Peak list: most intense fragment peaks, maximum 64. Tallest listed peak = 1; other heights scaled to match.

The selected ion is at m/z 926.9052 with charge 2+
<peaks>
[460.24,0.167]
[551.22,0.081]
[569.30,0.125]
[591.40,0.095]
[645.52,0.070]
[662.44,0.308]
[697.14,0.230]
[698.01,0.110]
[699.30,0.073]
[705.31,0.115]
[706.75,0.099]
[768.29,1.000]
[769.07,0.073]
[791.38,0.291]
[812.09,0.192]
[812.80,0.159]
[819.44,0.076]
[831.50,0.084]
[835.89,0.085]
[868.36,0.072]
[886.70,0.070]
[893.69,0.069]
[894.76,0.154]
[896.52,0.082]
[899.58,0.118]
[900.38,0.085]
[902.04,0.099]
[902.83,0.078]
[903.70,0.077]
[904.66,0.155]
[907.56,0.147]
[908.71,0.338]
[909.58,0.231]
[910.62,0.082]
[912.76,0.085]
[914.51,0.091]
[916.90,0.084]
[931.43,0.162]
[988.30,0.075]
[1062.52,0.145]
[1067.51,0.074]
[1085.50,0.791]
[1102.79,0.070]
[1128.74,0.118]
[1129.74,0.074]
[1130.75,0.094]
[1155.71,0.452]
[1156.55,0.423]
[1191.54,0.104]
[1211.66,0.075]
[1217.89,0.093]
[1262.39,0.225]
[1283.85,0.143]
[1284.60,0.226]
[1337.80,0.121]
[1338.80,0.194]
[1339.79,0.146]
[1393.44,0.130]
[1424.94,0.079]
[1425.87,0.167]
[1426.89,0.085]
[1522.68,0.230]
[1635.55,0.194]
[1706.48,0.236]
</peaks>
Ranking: {"[Gln->pyro-Glu]-QAEEQQAYMEAMELAK": "99%"}
Modifications: cyclisation to pyroglutamate on the N-terminus
Theoretical neutral mass: 1851.8019 Da
Precursor mass error: -3.3 ppm
Explained intensity: 51%
Cleavages seen: 12 of 15
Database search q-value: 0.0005
Precursor neutral mass: 1851.796 Da
Labelled peaks:
m/z 460.24: y4
m/z 551.22: b5-H2O
m/z 569.30: b5
m/z 591.40: y5
m/z 645.52: y6-NH3
m/z 662.44: y6
m/z 697.14: b6
m/z 698.01: b6 isotope
m/z 706.75: y12^2+
m/z 768.29: b7
m/z 791.38: y7
m/z 835.89: y14^2+
m/z 931.43: b8
m/z 1062.52: b9
m/z 1067.51: y9-H2O
m/z 1085.50: y9
m/z 1156.55: y10
m/z 1191.54: b10
m/z 1262.39: b11
m/z 1284.60: y11
m/z 1393.44: b12
m/z 1522.68: b13
m/z 1635.55: b14

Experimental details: Peptides were generated by digestion with trypsin. These are CID spectra acquired on LTQ Orbitrap Velos. Fragment tolerance: 0.5 m/z.